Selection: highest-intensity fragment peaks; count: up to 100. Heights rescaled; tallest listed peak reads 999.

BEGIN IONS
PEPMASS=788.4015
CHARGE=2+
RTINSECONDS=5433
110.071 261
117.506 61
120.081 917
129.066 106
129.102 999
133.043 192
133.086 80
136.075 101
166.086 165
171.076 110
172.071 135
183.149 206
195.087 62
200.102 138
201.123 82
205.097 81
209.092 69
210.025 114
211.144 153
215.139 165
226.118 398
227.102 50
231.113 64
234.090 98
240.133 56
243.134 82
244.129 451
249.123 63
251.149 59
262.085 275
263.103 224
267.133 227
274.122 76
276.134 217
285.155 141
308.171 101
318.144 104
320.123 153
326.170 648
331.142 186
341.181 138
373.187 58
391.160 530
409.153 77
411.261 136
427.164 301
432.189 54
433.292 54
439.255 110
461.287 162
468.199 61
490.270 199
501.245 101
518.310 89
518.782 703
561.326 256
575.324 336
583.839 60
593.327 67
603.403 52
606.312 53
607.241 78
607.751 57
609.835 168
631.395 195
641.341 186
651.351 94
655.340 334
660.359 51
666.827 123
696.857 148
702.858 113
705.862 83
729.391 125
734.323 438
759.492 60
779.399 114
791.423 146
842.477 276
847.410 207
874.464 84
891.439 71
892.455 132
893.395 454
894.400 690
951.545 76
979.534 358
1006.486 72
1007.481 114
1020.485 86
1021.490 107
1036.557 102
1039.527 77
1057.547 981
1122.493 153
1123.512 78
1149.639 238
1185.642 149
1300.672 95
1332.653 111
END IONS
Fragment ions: 110.071 (H immonium) | 120.081 (F immonium) | 129.066 (b2) | 133.043 (C(cam) immonium) | 166.086 (y1) | 183.149 (PI-CO internal) | 195.087 (HG internal) | 205.097 (GF internal) | 211.144 (PI internal) | 234.090 (C(+57.02)T-CO internal) | 244.129 (DK internal) | 249.123 (y2-H2O) | 251.149 (LH internal) | 262.085 (C(+57.02)T internal) | 263.103 (FD internal) | 267.133 (y2) | 274.122 (LC(+57.02) internal) | 276.134 (b3) | 308.171 (LHG internal) | 320.123 (GFD internal) | 331.142 (GLC(+57.02) internal) | 341.181 (DKP internal) | 391.160 (b4) | 409.153 (y3-H2O) | 427.164 (y3) | 432.189 (GLC(+57.02)T internal) | 461.287 (PILH internal) | 468.199 (HGLC(+57.02) internal) | 490.270 (b9 2+) | 501.245 (b5-H2O) | 518.310 (PILHG internal) | 518.782 (b10 2+) | 575.324 (b11 2+) | 593.327 (y10 2+) | 631.395 (PILHGL internal) | 655.340 (b12 2+) | 696.857 (b13-H2O 2+) | 705.862 (b13 2+) | 729.391 (b7) | 734.323 (y6) | 779.399 (parent-H2O 2+) | 842.477 (b8) | 847.410 (y7) | 951.545 (a9) | 979.534 (b9) | 1036.557 (b10) | 1057.547 (y9) | 1149.639 (b11) | 1185.642 (y10) | 1300.672 (y11)
Best hit: AGFDKPILHGLC(+57.02)TF
Confidence in the match: secure, 99%
Close rivals: n/a
Calculated monoisotopic mass: 1574.7915 Da
Matched intensity: 59%
Bonds covered: 11 of 13
Source protein: Peroxisomal multifunctional enzyme type 2 (HSD17B4, P51659)
Protein positions: 524-537
Taxon: Homo sapiens

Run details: Sample from Homo sapiens. Sample conditions: material: prefrontal cortex, sarkosyl-insoluble filament extract; clinical group: FTLD-TDP type C; extract: sarkosyl-insoluble, chymotrypsin digest; fraction: 1. Digested with chymotrypsin. Fragmentation: HCD; instrument: Q Exactive Plus.